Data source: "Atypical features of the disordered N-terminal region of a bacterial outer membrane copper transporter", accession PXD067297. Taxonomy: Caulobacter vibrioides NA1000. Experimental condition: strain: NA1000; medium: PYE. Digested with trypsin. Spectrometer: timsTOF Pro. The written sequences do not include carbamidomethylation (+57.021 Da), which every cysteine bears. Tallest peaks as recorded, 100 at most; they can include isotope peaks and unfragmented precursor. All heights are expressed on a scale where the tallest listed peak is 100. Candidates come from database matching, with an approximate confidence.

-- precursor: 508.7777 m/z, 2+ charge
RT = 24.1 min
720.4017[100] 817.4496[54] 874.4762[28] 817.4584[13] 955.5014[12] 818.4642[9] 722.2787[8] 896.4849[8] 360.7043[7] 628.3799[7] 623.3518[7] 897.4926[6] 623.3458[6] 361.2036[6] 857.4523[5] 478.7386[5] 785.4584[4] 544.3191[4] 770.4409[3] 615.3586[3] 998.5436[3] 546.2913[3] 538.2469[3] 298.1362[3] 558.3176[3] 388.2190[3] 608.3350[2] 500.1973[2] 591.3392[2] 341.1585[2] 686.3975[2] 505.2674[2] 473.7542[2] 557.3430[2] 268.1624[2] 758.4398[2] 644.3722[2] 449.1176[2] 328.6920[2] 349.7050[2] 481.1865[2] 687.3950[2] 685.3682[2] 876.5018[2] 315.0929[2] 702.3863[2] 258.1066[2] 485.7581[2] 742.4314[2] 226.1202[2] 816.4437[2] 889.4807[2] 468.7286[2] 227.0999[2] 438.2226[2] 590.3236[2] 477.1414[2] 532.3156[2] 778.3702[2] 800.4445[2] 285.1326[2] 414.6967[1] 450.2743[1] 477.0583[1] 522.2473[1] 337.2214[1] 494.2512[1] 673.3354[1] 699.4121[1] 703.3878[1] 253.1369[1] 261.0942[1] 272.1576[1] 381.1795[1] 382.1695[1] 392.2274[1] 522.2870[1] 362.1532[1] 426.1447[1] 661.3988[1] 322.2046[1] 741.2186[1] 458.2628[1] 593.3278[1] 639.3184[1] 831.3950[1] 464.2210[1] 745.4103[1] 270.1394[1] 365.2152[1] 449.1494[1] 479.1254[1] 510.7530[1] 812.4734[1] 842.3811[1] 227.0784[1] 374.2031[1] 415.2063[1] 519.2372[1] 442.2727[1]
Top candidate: AAGPPLTYAR
Posterior probability: 99%
Competing matches: none in contention
Error: -4.2 ppm; Intensity explained: 44%; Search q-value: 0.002; Protein match: ATP-grasp domain protein (CCNA_03848, A0A0H3CDC5); Location: 232-241; Taxon: Caulobacter vibrioides; Observed mass: 1015.541 Da
Peaks accounted for: 720.4017 y6 | 874.4762 y8 | 817.4584 y7 | 818.4642 y7 isotope | 360.7043 y6++ | 623.3518 y5 | 361.2036 y6++ isotope | 857.4523 y8-NH3 | 546.2913 PLTYA internal | 608.3350 b7 | 702.3863 y6-H2O | 226.1202 AGP internal | 590.3236 b7-H2O | 800.4445 y7-NH3 | 703.3878 y6-H2O isotope | 365.2152 GPPL internal